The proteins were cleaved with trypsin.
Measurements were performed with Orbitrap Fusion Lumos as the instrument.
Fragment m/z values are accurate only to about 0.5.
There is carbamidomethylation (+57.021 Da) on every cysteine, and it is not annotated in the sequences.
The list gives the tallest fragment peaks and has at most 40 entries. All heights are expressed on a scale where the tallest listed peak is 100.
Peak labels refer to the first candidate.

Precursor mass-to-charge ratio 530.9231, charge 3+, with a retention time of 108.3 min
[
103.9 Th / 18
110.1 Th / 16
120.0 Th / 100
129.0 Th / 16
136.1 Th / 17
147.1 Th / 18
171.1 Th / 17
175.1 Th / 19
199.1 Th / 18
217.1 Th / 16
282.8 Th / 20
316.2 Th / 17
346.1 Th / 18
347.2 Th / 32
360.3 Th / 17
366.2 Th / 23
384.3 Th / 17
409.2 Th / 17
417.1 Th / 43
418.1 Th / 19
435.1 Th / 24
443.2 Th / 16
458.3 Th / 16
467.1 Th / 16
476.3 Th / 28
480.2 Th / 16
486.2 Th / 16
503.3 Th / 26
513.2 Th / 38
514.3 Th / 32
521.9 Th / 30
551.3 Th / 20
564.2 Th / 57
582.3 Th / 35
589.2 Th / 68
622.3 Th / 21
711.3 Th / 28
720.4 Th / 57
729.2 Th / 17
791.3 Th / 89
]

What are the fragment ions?
120.0	imm(F)
791.3	y7
589.2	y5
564.2	b5-H2O
720.4	y6
417.1	b4-H2O
582.3	b5
347.2	y3
711.3	b6-H2O
476.3	y4
435.1	b4
103.9	imm(M)
199.1	b2-H2O
147.1	y1
346.1	b3-H2O
729.2	b6
217.1	b2

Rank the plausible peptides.
ESFAM(+15.99)FAAMLESLK - 0.85; else ESFSMFAAMLESLK - 0.10